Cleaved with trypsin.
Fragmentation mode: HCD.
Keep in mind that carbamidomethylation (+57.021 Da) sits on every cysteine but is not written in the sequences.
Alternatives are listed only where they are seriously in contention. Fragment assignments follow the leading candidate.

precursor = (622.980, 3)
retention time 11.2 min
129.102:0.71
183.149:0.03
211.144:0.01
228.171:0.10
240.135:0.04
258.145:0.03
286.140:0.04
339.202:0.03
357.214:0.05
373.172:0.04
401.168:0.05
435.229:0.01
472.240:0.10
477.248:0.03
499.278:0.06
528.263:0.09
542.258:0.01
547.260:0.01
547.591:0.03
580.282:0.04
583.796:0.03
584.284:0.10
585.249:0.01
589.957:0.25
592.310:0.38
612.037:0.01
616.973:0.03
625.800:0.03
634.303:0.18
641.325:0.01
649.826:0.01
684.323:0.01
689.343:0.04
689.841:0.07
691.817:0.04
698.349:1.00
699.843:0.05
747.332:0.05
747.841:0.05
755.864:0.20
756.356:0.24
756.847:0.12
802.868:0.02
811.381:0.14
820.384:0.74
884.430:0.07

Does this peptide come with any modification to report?
No, nothing to report.

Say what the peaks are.
477.248,y4
499.278,y8²⁺
592.310,y10²⁺ +GE
649.826,y11²⁺ +D
698.349,y12²⁺ +P
755.864,y13²⁺ +D
820.384,y14²⁺ +E
547.260,y14³⁺
884.430,y15²⁺ +K
589.957,y15³⁺
228.171,b2 +VK
357.214,b3 +E
472.240,b4 +D
684.323,b6 +PD
129.102,y1-H2O
258.145,y2-NH3
583.796,y10-NH3²⁺
689.343,y12-H2O²⁺
689.841,y12-NH3²⁺
811.381,y14-H2O²⁺
211.144,b2-NH3
339.202,b3-H2O
616.973,parent-H2O³⁺
373.172,int. KED

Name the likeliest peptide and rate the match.
VKEDPDGEHARRAMQK (prob. 0.99)